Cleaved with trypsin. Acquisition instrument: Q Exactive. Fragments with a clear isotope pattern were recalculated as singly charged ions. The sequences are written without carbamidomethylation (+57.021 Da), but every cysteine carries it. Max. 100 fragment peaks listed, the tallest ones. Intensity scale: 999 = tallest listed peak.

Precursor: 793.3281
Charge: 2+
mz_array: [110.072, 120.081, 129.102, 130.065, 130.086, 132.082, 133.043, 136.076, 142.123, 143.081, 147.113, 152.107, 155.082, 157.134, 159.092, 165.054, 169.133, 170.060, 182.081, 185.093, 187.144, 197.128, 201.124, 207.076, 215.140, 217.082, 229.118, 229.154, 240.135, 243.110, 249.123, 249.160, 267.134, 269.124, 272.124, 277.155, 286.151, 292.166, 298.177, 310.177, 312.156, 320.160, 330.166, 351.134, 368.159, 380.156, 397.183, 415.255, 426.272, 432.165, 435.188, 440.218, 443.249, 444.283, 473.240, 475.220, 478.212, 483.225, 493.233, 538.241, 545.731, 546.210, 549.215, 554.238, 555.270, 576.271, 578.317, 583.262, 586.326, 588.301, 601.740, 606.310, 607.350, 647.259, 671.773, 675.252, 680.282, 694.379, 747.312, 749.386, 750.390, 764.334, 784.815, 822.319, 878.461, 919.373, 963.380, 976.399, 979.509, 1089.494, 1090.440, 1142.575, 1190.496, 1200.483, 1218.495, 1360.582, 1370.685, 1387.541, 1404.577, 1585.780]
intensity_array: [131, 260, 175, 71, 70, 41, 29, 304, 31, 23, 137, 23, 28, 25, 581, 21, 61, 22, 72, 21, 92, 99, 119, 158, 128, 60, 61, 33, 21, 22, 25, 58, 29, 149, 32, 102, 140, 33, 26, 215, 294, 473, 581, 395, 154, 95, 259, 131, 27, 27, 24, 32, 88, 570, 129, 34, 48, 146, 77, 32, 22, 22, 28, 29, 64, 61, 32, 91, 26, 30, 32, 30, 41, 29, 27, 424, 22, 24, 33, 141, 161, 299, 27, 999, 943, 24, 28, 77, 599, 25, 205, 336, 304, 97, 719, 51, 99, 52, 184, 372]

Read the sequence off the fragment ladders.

The 2+ precursor at m/z 793.3281 corresponds to a neutral mass of 1584.642 Da.

y ladder as read from the C-terminus, with water plus a proton (19.018) as the base:
y1 182.081: +163.063 = Y
y2 368.159: +186.078 = W
y 764.334: +396.175 = an unresolved gap
What remains between the final y ion and the whole peptide (MH+)? 821.31 = an unresolved gap

From a start of one proton (1.007), the b ions read from the N-terminal end:
b 432.165: +431.158 = an unresolved gap
b 546.210: +114.045 = N
b 675.252: +129.042 = E
b 822.319: +147.067 = F
b 919.373: +97.054 = P
b 976.399: +57.026 = G
b 1090.440: +114.041 = N
b 1218.495: +128.055 = Q
b 1404.577: +186.082 = W
The last b ion falls 163.06 short of MH+ minus water, which corresponds to Y

So far the sequence reads {431.158}NEFPGNQWY, with masses in place of the unread parts.

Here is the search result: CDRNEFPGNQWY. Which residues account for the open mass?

Gap 431.158 -> C[Carbamidomethyl]DR (431.159)
Whole peptide: calculated 1584.642 Da, measured 1584.642.

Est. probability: 0.99
Identified fragments:
imm F	120.081
a1	133.043
imm Y	136.076
imm W	159.092
y1	182.081
internal PGN	269.124
y2	368.159
internal PGNQ	397.183
b3	432.165
y3-H2O	478.212
b9^2+	545.731
b4	546.210
internal PGNQW	583.262
a5	647.259
b5	675.252
y6-NH3	747.312
y6	764.334
p-NH3^2+	784.815
b6	822.319
b7	919.373
b8	976.399
b9	1090.440
a10	1190.496
b10-H2O	1200.483
b10	1218.495
b11-NH3	1387.541
b11	1404.577